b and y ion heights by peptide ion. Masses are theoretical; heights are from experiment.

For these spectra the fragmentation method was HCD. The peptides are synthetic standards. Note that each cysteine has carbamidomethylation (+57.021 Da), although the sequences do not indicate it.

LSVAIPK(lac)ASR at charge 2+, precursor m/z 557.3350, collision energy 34
175.119 82 y1
201.123 107 b2
262.151 18 y2
300.192 90 b3
315.682 106 y5(2+)
333.188 8 y3
371.229 196 b4
372.224 28 y6(2+)
484.313 13 b5
533.304 18 y4
630.357 999 y5
743.441 190 y6
814.478 361 y7
913.547 131 y8
1000.579 109 y9

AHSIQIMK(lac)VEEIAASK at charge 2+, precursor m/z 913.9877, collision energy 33
147.113 82 y1
209.103 999 b2
234.145 217 y2
296.135 494 b3
305.182 190 y3
376.219 227 y4
409.219 113 b4
489.303 128 y5
491.263 72 b8(2+)
537.278 245 b5
540.797 31 b9(2+)
589.310 9 y10(2+)
605.318 40 b10(2+)
618.346 102 y6
650.362 187 b6
669.840 54 b11(2+)
726.382 7 b12(2+)
747.388 155 y7
781.403 126 b7
846.457 148 y8
878.469 58 y15(2+)
981.519 175 b8
1046.573 162 y9
1080.587 135 b9
1177.613 270 y10
1209.630 73 b10
1290.697 190 y11
1338.672 157 b11
1418.756 171 y12
1451.756 34 b12
1522.793 27 b13
1531.840 107 y13
1593.830 10 b14
1618.872 210 y14

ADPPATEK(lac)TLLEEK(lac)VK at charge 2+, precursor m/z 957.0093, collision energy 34
147.113 113 y1
187.071 26 b2
246.181 76 y2
284.124 35 b3
381.177 43 b4
446.297 70 y3
452.214 25 b5
553.262 38 b6
575.340 81 y4
682.304 18 b7
704.383 109 y5
815.451 130 y13(2+)
817.467 98 y6
863.977 999 y14(2+)
882.420 26 b8
930.551 89 y7
983.468 22 b9
1031.598 139 y8
1096.552 16 b10
1231.714 126 y9
1360.757 69 y10
1461.805 123 y11
1532.842 67 y12
1629.895 136 y13

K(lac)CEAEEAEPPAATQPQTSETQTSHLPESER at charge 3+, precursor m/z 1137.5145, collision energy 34
175.119 91 y1
304.162 25 y2
391.194 54 y3
617.289 474 y5
730.373 114 y6
867.432 81 y7
913.929 152 y16(2+)
954.464 57 y8
1055.512 92 y9
1064.001 47 y19(2+)
1148.046 65 y21(2+)
1196.572 999 y22(2+)
1284.618 83 y11
1500.693 85 y13
1601.740 56 y14
1826.852 213 y16

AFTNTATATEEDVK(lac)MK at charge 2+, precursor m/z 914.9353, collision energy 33
147.113 401 y1
219.113 386 b2
278.153 206 y2
320.160 235 b3
478.269 999 y3
577.338 337 y4
821.407 291 y6
950.450 360 y7
1008.463 171 b10
1051.498 834 y8
1122.535 588 y9
1137.506 236 b11
1223.582 823 y10
1294.620 675 y11

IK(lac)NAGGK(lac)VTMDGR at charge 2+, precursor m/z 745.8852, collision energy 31
175.119 999 y1
232.140 375 y2
314.207 454 b2
347.167 129 y3
428.250 323 b3
496.745 20 y9(2+)
499.287 71 b4
556.309 47 b5
579.255 75 y5
589.285 99 y11(2+)
630.319 26 b11(2+)
678.324 52 y6
689.343 180 y12(2+)
935.461 69 y8
992.483 200 y9
1063.520 291 y10
1177.563 615 y11
1377.679 29 y12

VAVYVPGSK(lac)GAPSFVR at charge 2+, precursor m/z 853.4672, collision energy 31
171.113 324 b2
175.119 492 y1
270.181 445 b3
274.187 73 y2
421.256 25 y3
433.245 482 b4
467.261 10 y8(2+)
508.288 23 y4
510.777 10 y9(2+)
532.313 52 b5
539.288 30 y10(2+)
587.814 223 y11(2+)
605.341 97 y5
637.349 28 y12(2+)
676.378 40 y6
733.399 106 y7
766.411 13 b15(2+)
773.419 51 b8
933.515 53 y8
1077.569 61 y10
1174.621 999 y11
1198.647 37 b12
1273.690 46 y12
1285.679 4 b13
1436.753 53 y13

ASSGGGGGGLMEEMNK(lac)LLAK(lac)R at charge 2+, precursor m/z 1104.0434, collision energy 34
175.119 551 y1
375.235 305 y2
446.272 787 y3
559.356 541 y4
588.237 42 b9
672.440 411 y5
701.321 83 b10
832.362 35 b11
872.556 215 y6
986.599 457 y7
1117.640 604 y8
1246.682 631 y9
1375.725 752 y10
1506.766 999 y11
1619.849 193 y12
1676.871 230 y13
1733.892 199 y14
1790.914 102 y15
1847.935 89 y16

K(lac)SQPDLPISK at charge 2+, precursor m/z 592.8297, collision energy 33
147.113 70 y1
234.145 363 y2
288.155 308 b2
347.229 45 y3
385.226 15 y7(2+)
416.214 306 b3
444.282 821 y4
513.267 16 b4
557.366 338 y5
628.294 28 b5
672.393 68 y6
741.378 63 b6
769.445 999 y7
838.430 29 b7
897.504 66 y8
984.536 233 y9

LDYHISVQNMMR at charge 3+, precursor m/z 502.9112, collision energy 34
175.119 443 y1
229.118 107 b2
306.159 346 y2
321.666 32 b5(2+)
340.154 64 y5(2+)
365.182 31 b6(2+)
437.200 392 y3
529.241 493 b4
551.243 999 y4
558.276 71 y9(2+)
639.808 20 y10(2+)
642.325 250 b5
679.301 471 y5
697.321 144 y11(2+)
729.357 318 b6
778.370 94 y6
828.425 90 b7
865.402 520 y7
956.484 44 b8
978.486 370 y8